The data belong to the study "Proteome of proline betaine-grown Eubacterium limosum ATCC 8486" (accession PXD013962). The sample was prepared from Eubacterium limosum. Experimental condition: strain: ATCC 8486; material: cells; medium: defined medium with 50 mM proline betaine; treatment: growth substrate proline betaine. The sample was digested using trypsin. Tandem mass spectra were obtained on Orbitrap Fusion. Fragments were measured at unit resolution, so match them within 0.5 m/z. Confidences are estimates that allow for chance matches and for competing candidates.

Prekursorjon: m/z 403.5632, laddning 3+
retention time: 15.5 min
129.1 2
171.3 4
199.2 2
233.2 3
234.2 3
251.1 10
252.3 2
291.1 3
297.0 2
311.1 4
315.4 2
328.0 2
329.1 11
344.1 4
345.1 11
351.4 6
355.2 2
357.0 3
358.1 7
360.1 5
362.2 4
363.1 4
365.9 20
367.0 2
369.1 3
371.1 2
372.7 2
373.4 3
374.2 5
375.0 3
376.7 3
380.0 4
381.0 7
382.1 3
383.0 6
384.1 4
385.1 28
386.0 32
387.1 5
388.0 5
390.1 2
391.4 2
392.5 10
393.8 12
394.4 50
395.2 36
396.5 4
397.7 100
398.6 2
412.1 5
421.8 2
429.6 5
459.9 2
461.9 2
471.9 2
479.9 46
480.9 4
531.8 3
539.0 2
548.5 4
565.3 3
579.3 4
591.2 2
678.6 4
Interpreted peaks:
291.1 → y3
479.9 → y9²⁺
365.9 → y10³⁺
251.1 → b2
397.7 → parent-H2O³⁺
First choice: LHTLRPAEGSK
P(correct): 99%
Competing matches: none in contention
Modifications: none | Elemental formula: C52H89N17O16 | Error: +0.4 ppm | Explained intensity: 33% | Cleavages seen: 3 of 10 | From protein: Large ribosomal subunit protein uL15 (rplO, A0A0U3FTW8) | Location: 3-13 | Precursor neutral mass: 1207.668 Da